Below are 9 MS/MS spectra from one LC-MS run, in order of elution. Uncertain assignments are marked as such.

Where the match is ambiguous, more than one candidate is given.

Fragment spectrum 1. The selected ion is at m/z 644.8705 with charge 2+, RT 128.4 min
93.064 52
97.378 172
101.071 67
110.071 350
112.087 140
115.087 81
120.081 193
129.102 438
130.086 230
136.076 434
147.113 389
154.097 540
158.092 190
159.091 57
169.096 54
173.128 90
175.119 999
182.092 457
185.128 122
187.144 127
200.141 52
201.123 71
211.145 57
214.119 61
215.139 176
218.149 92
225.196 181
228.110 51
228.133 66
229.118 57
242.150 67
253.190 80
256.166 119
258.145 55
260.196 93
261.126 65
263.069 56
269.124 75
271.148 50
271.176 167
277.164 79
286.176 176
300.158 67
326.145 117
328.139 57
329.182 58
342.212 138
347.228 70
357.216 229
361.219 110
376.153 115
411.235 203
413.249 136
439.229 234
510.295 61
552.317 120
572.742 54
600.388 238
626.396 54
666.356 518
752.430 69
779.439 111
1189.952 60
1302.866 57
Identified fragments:
- 101.071: a1
- 129.102: y1-H2O
- 130.086: y1-NH3
- 136.076: imm. Y
- 147.113: y1
- 182.092: b2-H2O
- 260.196: y2
- 269.124: b3
- 326.145: b4
- 347.228: y3
- 411.235: a5
- 439.229: b5
- 510.295: y4
- 552.317: b6
- 666.356: b7
- 779.439: b8
Matches:
  QAS[-18.0106]GLINIYSLK: 40%

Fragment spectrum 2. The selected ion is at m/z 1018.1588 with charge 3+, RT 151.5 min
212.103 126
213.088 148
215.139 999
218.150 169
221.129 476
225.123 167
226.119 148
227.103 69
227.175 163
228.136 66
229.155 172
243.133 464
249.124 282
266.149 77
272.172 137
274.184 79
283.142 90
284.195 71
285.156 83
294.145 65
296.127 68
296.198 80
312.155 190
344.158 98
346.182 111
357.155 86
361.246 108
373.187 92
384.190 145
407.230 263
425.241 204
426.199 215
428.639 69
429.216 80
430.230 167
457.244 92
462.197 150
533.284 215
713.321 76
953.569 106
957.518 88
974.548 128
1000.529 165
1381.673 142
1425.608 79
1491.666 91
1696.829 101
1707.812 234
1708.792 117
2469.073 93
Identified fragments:
- 215.139: a2
- 218.150: y2
- 225.123: b2-H2O
- 243.133: b2
- 312.155: int(VDP)
- 425.241: b4-H2O
- 426.199: int(DPVN)
- 430.230: y4
- 957.518: y8-NH3
- 974.548: y8
- 1000.529: b9
- 1381.673: y11
- 1707.812: y14
Matches:
  EIVTFVDPVNDNPNDEYDQLRFPDAK selected as M+2: 80%

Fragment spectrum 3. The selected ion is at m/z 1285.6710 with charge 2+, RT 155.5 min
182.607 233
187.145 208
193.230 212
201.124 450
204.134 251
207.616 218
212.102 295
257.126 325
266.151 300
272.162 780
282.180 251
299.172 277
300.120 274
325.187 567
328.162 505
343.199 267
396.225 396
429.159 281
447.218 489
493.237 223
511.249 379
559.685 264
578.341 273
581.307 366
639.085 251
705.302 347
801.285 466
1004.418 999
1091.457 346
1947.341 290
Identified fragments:
- 201.124: b2
- 204.134: y2
- 257.126: int(AAN)
- 272.162: b3
- 299.172: int(NAL)
- 300.120: int(PSD)
- 325.187: b4-H2O
- 328.162: int(AAAN)
- 343.199: b4
- 396.225: b5-H2O
- 447.218: y5
- 511.249: b6-NH3
- 581.307: b7-H2O
- 705.302: y7
- 1004.418: y10
- 1091.457: y11
Matches:
  SLAAANALLPVSVSLASPSDEEGADGK selected as M+1: 90%
Molecular formula: C109H181N29O42 | Monoisotopic mass: 2568.2919 Da | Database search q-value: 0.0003 | Protein's organism: Chlamydomonas reinhardtii | Order not fixed by the main ion series: S1-L2, A5-A16, P18-D20, G23-D25, G26-K27

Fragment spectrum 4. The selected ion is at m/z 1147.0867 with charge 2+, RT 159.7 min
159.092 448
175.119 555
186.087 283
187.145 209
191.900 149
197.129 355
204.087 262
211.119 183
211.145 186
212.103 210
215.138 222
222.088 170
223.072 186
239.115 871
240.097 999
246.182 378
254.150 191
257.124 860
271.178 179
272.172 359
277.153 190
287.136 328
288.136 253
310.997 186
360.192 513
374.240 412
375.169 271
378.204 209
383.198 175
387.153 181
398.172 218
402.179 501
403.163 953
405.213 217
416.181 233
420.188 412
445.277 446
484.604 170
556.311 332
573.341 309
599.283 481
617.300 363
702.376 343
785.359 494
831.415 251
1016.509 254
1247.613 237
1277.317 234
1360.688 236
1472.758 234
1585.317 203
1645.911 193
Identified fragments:
- 159.092: imm. W
- 186.087: int(GQ)
- 187.145: int(LT-CO)
- 197.129: int(LT-H2O)
- 215.138: int(LT)
- 239.115: b2-H2O
- 240.097: b2-NH3
- 246.182: y2
- 257.124: b2
- 277.153: int(YL)
- 287.136: int(TGQ)
- 288.136: int(TW)
- 360.192: int(YLT-H2O)
- 374.240: y4
- 378.204: int(YLT)
- 387.153: int(QEE)
- 402.179: b3-H2O
- 403.163: b3-NH3
- 405.213: int(QYL)
- 416.181: int(ETGQ)
- 420.188: b3
- 445.277: y5
- 556.311: y6-NH3
- 573.341: y6
- 617.300: b5-NH3
- 702.376: y7
- 831.415: y8
- 1016.509: y10
- 1472.758: y14
Matches:
  QQYLTWLLETGQEEQAGAVK selected as M+1: 99%
Molecular formula: C102H158N26O34 | Monoisotopic mass: 2291.1434 Da | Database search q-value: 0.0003 | Protein's organism: Chlamydomonas reinhardtii | Order not fixed by the main ion series: L4-W6, L7-T10, G11-Q12, G17-A18, V19-K20

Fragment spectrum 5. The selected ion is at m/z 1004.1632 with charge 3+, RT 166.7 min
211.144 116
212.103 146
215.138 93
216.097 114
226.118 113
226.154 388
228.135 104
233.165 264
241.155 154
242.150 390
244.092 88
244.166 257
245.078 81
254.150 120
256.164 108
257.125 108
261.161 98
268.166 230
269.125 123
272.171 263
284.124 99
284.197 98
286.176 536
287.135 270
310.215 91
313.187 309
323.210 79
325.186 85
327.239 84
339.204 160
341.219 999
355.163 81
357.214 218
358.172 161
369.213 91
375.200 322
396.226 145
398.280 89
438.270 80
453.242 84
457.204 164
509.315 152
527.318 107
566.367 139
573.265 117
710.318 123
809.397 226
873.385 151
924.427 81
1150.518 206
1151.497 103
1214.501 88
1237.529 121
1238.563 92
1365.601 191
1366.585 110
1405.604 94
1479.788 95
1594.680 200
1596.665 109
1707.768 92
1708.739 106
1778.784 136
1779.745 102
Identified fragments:
- 216.097: int(GAS)
- 228.135: int(LGG)
- 242.150: int(ALG)
- 244.092: int(DGA)
- 256.164: int(ALA)
- 268.166: b3-H2O
- 284.197: int(LGI)
- 286.176: b3
- 287.135: y2-NH3
- 313.187: int(QAL)
- 339.204: b4-H2O
- 357.214: b4
- 358.172: y3-NH3
- 375.200: y3
- 509.315: b6-H2O
- 527.318: b6
- 573.265: y5-CH4SO
- 710.318: y6-CH4SO
- 873.385: y7
- 1150.518: y10-CH4SO
- 1214.501: y10
- 1365.601: y13-CH4SO
- 1594.680: y16-CH4SO
- 1778.784: y18-CH4SO
Matches:
  TALALGIAAVASQALGGDGASPEDVHM[+15.9949]DAER selected as M+1: 50%
  TALALGIAAVASQ[+0.9840]ALGGDGASPEDVHM[+15.9949]DAER: 5%
A deamidated peptide is hard to tell from a heavier isotope of the unmodified one.

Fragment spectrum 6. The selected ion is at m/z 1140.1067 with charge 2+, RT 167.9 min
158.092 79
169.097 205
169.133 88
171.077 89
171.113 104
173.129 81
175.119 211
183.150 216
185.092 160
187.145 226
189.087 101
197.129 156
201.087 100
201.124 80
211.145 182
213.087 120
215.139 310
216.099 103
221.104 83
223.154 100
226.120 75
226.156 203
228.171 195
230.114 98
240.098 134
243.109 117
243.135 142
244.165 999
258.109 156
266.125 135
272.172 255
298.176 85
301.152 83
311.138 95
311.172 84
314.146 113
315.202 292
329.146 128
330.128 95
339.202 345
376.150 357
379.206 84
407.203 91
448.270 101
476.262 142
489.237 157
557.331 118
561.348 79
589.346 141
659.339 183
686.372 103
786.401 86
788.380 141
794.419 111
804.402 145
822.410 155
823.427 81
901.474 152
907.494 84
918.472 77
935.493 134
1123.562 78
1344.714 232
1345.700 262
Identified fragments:
- 171.077: b2-H2O
- 189.087: b2
- 226.156: y2-H2O
- 244.165: y2
- 258.109: b3-H2O
- 298.176: y3-NH3
- 315.202: y3
- 329.146: b4-H2O
- 339.202: int(PLQ)
- 376.150: int(PYD)
- 379.206: int(LQH)
- 476.262: int(PLQH)
- 489.237: int(LPYD)
- 557.331: y5
- 589.346: int(PLQHL)
- 659.339: int(PYDLGL)
- 686.372: y6
- 794.419: a8
- 804.402: b8-H2O
- 822.410: b8
- 907.494: a9
- 918.472: b17++
- 935.493: b9
- 1344.714: y12
Matches:
  TSSAPLQHLPYDLGLELEAPK: 90%
Molecular formula: C103H163N25O33 | Monoisotopic mass: 2278.1845 Da | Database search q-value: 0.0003 | Cleavage: one end was not made by the enzyme | Order not fixed by the main ion series: T1-S2, S3-H8, P10-L15, P20-K21

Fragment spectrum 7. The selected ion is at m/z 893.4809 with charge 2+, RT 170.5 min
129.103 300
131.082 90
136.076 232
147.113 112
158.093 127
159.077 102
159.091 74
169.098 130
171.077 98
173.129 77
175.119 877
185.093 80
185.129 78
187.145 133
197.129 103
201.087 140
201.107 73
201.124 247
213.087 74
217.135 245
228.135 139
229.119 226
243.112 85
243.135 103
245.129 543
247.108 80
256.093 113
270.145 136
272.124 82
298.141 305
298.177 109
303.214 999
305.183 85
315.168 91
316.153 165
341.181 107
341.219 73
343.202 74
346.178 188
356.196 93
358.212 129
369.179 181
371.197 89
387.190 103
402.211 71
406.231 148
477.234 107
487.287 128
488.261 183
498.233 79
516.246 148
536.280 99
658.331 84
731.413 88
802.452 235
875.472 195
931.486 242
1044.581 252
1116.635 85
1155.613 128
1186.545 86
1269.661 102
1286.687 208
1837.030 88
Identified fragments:
- 131.082: int(SA-CO)
- 158.093: y1-NH3
- 159.077: int(SA)
- 175.119: y1
- 185.129: int(AL)
- 201.087: int(EA)
- 201.124: a2
- 228.135: int(LN)
- 229.119: b2
- 243.112: int(NQ)
- 243.135: int(LE)
- 298.141: b3-H2O
- 303.214: y2
- 315.168: int(ADK)
- 316.153: b3
- 356.196: int(LNQ)
- 369.179: b4-H2O
- 371.197: int(QLE)
- 387.190: b4
- 731.413: y6
- 802.452: y7
- 931.486: y8
- 1044.581: y9
- 1155.613: y10-NH3
- 1269.661: y11-NH3
- 1286.687: y11
Matches:
  LDSALNQLEAELADKR: 99%
Molecular formula: C75H128N22O28 | Monoisotopic mass: 1784.9268 Da | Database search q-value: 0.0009 | Protein's organism: Chlamydomonas reinhardtii | Cleavage: one end was not made by the enzyme | Order not fixed by the main ion series: L1-D2, N6-Q7, E11-D14

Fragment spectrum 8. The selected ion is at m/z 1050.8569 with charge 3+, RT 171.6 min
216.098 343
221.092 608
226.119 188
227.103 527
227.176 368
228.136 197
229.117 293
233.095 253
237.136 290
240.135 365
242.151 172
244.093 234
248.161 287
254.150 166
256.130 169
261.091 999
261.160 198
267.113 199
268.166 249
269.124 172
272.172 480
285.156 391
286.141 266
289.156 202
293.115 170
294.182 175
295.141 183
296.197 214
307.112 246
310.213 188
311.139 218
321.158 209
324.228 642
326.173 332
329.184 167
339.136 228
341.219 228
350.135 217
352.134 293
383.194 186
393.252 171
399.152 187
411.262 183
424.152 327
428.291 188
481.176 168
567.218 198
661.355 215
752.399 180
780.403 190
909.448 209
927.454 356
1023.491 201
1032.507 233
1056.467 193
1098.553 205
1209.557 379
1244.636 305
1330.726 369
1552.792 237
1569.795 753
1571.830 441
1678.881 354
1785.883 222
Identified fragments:
- 221.092: b2
- 248.161: y2
- 268.166: int(GLP)
- 286.141: int(IN[+0.9840]G)
- 324.228: int(LPL)
- 326.173: int(PEV)
- 329.184: int(ISQ)
- 352.134: b3
- 383.194: int(N[+0.9840]GLP)
- 411.262: int(PLIS)
- 424.152: int(YME)
- 481.176: b4
- 661.355: y6
- 909.448: y8-H2O
- 927.454: y8
- 1244.636: y11
- 1569.795: y14
Matches:
  GYMEYIN[+0.9840]GLPLISQPEVFGLHENADITK selected as M+1: 70%
  GYMEYINGLPLISQ[+0.9840]PEVFGLHENADITK selected as M+1: 15%

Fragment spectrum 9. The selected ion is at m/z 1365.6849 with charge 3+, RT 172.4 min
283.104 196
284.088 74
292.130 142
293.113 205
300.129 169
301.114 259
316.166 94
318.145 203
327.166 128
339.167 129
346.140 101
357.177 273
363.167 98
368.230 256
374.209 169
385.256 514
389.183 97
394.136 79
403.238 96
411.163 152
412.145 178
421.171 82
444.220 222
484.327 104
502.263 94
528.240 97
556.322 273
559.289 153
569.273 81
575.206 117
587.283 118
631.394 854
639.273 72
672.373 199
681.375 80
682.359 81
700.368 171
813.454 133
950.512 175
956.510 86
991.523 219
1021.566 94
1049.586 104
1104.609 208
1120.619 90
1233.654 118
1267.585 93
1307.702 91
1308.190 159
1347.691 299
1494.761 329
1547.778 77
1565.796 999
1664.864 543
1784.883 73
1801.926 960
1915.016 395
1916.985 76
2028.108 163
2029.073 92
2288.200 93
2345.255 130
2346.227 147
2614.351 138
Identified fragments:
- 292.130: int(QY)
- 293.113: int(YE)
- 300.129: int(QNG)
- 318.145: int(GPY)
- 327.166: int(PTAG)
- 339.167: b3-H2O
- 357.177: b3
- 363.167: int(QYA)
- 368.230: y3-NH3
- 374.209: int(PYL)
- 385.256: y3
- 389.183: int(AGPY)
- 421.171: int(QYE)
- 484.327: y4
- 528.240: b5
- 587.283: int(PTAGPY)
- 631.394: y5
- 639.273: b6-NH3
- 991.523: y9
- 1104.609: y10
- 1233.654: y11
- 1307.702: y24++
- 1347.691: y12
- 1494.761: y13
- 1547.778: y14-H2O
- 1565.796: y14
- 1664.864: y15
- 1784.883: y16-NH3
- 1801.926: y16
- 1915.016: y17
- 2028.108: y18
- 2288.200: y20
- 2345.255: y21
- 2614.351: y24
Matches:
  DLQNGQYEVQYAAPTAGPYLIHVAFNELGTSDFVPIR selected as M+1: 60%
  DLQNGQ[+0.9840]YEVQYAAPTAGPYLIHVAFNELGTSDFVPIR: 15%
  DLQN[+0.9840]GQYEVQYAAPTAGPYLIHVAFNELGTSDFVPIR: 10%
  DLQNGQYEVQ[+0.9840]YAAPTAGPYLIHVAFNELGTSDFVPIR: 10%
A deamidated peptide is hard to tell from a heavier isotope of the unmodified one.

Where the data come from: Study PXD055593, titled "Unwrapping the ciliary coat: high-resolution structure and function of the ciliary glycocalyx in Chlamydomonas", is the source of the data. Biological source: Chlamydomonas reinhardtii. The study characterises the ciliary glycocalyx of Chlamydomonas reinhardtii, whose main component is the mucin-like glycoprotein FMG1B, using cryo-EM, cryo-ET and proteomics, and compares wild type with fmg1b and fmg1a-fmg1b mutants. The runs deposited here are in-source CID LC-MS/MS analyses of isolated cilia from the wild-type strain, used to identify N-glycosites of FMG1B. The sample: strain: M32; genotype: wild type; material: isolated cilia. Digestion was done with trypsin. Recorded with HCD fragmentation (instrument: Q Exactive HF).